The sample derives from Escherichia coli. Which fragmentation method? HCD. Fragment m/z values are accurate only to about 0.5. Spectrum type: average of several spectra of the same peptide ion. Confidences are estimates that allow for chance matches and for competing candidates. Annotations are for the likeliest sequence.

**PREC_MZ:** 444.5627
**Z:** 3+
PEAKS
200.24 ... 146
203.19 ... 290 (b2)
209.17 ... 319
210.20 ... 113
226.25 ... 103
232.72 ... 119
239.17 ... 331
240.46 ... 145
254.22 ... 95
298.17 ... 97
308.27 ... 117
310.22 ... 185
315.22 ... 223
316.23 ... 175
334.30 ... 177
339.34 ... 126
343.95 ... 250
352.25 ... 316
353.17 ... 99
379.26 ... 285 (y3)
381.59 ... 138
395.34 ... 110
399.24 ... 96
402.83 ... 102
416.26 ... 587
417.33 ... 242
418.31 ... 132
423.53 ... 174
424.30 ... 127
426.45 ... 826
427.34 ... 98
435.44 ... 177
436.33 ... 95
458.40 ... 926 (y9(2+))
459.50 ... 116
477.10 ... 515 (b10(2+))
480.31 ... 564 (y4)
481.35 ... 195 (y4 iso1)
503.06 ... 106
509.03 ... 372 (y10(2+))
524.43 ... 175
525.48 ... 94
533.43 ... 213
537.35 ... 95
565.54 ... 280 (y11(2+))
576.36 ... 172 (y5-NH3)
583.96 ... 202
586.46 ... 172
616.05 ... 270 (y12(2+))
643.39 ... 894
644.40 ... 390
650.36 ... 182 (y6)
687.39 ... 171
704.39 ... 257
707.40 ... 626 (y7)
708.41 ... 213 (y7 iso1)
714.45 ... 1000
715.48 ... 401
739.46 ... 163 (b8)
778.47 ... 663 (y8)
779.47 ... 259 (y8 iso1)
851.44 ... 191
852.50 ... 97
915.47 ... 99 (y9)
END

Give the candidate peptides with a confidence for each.
1. TTLTHAGGITGM[+15.9949]R, probability 99%

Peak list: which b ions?
b2, b8 and b10.

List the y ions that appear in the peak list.
y3, y4, y6, y7, y8, y9, y10, y11 and y12.

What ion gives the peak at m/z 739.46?
For m/z 739.46, the assignment is b8: the first 8 residues (TTLTHAGG), charge 1+.